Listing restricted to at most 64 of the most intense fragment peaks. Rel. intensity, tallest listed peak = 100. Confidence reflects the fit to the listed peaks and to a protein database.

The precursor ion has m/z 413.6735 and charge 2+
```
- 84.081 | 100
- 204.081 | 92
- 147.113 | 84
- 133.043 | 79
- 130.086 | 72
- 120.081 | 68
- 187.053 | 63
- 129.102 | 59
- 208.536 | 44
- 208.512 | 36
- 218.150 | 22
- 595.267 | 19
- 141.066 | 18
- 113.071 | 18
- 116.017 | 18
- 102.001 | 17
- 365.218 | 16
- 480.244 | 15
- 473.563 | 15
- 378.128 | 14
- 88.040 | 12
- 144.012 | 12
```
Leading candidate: C[+57.0215]ADDFAK (99%)
Modifications: carbamidomethylation on C1
Theoretical neutral mass: 825.3327 Da
Matched intensity: 73%
Bonds covered: 5 of 6
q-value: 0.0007
Protein match: SLPTX15 (A0A646QEE0)
Location: 45-51
Observed mass: 825.332 Da
Order taken from the database: C1-A2
Peak labels:
84.081  imm K-NH3
88.040  imm D
120.081  imm F
129.102  y1-H2O
130.086  y1-NH3
133.043  a1
147.113  y1
204.081  a2
218.150  y2
365.218  y3
378.128  int DDF
480.244  y4
595.267  y5

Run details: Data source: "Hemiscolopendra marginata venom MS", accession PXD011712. Source species: Hemiscolopendra marginata. Experimental condition: material: whole venom; treatment: spiked with E. coli protein standards. The digest was prepared with trypsin. Analysis was carried out on Q Exactive.